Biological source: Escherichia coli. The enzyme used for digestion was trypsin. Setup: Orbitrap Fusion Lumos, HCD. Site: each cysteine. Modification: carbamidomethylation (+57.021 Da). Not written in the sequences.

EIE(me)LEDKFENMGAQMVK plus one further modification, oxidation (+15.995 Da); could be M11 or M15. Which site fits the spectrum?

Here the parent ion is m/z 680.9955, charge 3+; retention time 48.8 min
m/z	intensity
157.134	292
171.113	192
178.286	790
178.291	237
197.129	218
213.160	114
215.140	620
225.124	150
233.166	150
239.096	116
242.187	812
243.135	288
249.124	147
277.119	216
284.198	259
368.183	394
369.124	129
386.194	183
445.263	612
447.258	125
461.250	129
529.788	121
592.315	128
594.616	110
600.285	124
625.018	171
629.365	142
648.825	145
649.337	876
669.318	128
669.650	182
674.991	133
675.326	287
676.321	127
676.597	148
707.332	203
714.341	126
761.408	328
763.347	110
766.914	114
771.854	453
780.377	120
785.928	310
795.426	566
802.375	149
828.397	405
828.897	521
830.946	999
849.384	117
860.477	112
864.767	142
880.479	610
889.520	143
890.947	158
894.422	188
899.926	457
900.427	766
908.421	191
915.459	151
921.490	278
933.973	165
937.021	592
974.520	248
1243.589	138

For y5 at 592.315 and y6 at 649.337, M15 gives a match and placement on M11 gives none. It sits on M15: EIE(me)LEDKFENMGAQM(ox)VK.

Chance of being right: 0.90
Peaks accounted for: {"592.32": "y5", "649.34": "y6 +G", "780.38": "y7 +M", "894.42": "y8 +N", "707.33": "y12(2+)", "771.85": "y13(2+) +E", "828.40": "y14(2+) +L", "899.93": "y15(2+) +E(me)", "600.29": "y15(3+)", "243.14": "b2 +EI", "386.19": "b3 +E(me)", "763.35": "y7-NH3", "225.12": "b2-H2O", "368.18": "b3-H2O", "1243.59": "b10-H2O", "215.14": "a2", "674.99": "prec-H2O(3+)", "675.33": "prec-NH3(3+)", "828.90": "y14(2+)+i", "900.43": "y15(2+)+i"}